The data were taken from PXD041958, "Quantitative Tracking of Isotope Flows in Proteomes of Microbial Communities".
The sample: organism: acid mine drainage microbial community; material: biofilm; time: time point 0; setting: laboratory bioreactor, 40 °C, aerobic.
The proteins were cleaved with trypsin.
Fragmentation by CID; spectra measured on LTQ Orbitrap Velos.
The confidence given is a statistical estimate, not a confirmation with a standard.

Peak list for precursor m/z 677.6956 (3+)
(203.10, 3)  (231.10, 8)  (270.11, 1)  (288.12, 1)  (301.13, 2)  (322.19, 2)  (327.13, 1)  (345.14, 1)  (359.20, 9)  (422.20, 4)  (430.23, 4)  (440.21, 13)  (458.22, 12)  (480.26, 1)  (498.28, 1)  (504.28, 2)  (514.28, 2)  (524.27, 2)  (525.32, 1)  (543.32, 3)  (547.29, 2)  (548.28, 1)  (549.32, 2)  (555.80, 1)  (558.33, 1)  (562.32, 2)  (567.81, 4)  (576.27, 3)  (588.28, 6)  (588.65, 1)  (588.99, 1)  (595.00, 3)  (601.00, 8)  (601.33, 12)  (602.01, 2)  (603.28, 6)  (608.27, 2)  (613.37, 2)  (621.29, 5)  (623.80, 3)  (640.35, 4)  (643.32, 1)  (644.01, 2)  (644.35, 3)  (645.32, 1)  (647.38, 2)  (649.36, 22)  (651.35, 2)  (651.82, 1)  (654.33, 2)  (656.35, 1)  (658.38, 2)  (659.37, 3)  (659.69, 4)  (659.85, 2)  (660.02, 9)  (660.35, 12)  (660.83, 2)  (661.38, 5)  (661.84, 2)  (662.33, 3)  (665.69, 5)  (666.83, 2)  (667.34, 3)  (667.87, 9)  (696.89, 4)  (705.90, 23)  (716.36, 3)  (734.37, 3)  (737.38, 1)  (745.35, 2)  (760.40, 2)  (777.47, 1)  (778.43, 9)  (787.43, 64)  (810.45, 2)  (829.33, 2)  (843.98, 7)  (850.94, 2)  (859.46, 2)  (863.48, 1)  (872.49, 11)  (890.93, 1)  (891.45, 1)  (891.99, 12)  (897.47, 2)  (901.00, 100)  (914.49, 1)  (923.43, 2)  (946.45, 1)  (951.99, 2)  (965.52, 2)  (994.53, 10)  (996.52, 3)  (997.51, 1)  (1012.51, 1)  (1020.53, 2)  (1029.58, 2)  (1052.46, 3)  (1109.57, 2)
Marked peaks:
203.10	a2
231.10	b2
270.11	b3-H2O
288.12	b3
327.13	b4-H2O
345.14	b4
430.23	a5
440.21	b5-H2O
458.22	b5
543.32	y10²⁺
558.33	y5
601.00	y17³⁺
601.33	y17³⁺+i
603.28	b6-H2O
621.29	b6
640.35	y12-H2O²⁺
644.01	y18³⁺
644.35	y18³⁺+i
649.36	y12²⁺
696.89	y13-H2O²⁺
705.90	y13²⁺
716.36	b7-H2O
734.37	b7
737.38	b14²⁺
778.43	y14-H2O²⁺
787.43	y14²⁺
843.98	y15²⁺
863.48	y16-H2O²⁺
872.49	y16²⁺
891.99	y17-H2O²⁺
901.00	y17²⁺
914.49	b17²⁺
946.45	b9
965.52	y18²⁺
Proposed sequence: TQ(deam)GGLYIPDAAKEKPQ(deam)KGK
Chance of being right: 0.99
Chemical formula: C90H147N23O30